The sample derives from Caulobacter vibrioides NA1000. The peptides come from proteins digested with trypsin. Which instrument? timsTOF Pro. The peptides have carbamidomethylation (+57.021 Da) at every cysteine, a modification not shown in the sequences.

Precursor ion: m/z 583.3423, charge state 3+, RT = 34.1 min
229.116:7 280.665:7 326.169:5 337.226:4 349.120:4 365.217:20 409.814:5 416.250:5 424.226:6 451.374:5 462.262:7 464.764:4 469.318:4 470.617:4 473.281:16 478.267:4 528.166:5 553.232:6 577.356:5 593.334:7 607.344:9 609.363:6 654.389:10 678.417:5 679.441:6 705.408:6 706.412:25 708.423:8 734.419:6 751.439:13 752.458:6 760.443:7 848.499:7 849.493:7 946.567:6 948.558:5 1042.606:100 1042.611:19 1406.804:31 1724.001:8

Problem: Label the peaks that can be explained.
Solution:
y4 469.318
y6 +NA 654.389
y7 +P 751.439
y8 +P 848.499
y9++ +P 473.281
y10 +P 1042.606
y14 1406.804
y15++ +L 760.443
b2 +ID 229.116
b6 607.344
b7 +V 706.412
y7-NH3 734.419
y9-NH3++ 464.764
a7 678.417
internal DLP 326.169
internal PPAV 365.217

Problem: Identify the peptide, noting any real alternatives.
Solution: {"IDLPPAVPPPPNAPKPK": "99%"}

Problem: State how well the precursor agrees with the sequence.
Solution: The m/z should be 583.3417 in theory, so the error is +1.0 ppm.

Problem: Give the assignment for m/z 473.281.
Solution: m/z 473.281 is y9++: the last 9 residues (PPPNAPKPK), charge 2+.

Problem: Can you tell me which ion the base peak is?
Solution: m/z 1042.606 represents y10, namely the last 10 residues (PPPPNAPKPK), charge 1+.